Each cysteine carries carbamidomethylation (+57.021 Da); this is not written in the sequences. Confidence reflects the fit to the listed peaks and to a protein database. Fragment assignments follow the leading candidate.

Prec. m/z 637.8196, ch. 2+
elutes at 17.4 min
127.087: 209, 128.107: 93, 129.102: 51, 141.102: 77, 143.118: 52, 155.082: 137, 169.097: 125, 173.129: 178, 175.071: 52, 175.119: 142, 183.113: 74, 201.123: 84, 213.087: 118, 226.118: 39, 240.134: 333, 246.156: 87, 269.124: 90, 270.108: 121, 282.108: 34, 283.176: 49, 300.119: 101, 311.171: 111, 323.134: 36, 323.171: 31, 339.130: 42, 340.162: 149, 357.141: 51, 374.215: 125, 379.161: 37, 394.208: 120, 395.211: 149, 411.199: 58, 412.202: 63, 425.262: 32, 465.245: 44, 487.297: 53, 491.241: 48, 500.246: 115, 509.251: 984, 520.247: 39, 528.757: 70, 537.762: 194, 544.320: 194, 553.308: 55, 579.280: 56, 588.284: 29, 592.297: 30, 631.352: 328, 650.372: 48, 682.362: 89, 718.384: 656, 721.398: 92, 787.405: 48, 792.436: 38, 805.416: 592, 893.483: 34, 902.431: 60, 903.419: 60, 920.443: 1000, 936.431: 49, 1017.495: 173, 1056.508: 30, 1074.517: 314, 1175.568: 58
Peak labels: 127.087 int. GP-CO; 155.082 int. GP; 173.129 a2; 175.071 int. SS; 175.119 y1; 183.113 b2-H2O; 201.123 b2; 213.087 int. PN[+0.9840]; 240.134 b3-H2O; 246.156 y2; 270.108 int. GPN[+0.9840]; 282.108 int. PN[+0.9840]S-H2O; 300.119 int. PN[+0.9840]S; 357.141 int. GPN[+0.9840]S; 374.215 y3; 394.208 y8-H2O²⁺; 487.297 y4; 500.246 y10-H2O²⁺; 509.251 y10²⁺; 528.757 y11-H2O²⁺; 537.762 y11²⁺; 544.320 y5; 579.280 y12-H2O²⁺; 588.284 y12²⁺; 631.352 y6; 718.384 y7; 787.405 y8-H2O; 805.416 y8; 902.431 y9-H2O; 903.419 y9-NH3; 920.443 y9; 1017.495 y10; 1056.508 y11-H2O; 1074.517 y11; 1175.568 y12
Proposed peptide: VTGPN[+0.9840]SSSGIQAR, probability 99%
Elemental formula: C51H87N17O21; Calculated monoisotopic mass: 1273.6262 Da; Share of listed intensity explained: 79%; Precursor neutral mass: 1273.625 Da

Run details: The sample was taken from Homo sapiens. Sample details: clinical group: histologically normal; time: adult; material: CD4+ T cells; extract: basic reversed-phase peptide fractionation; method: basic reversed-phase fractionation, LTQ Orbitrap Elite; fraction: 12. Protein digestion was performed with trypsin. Fragmentation type: HCD.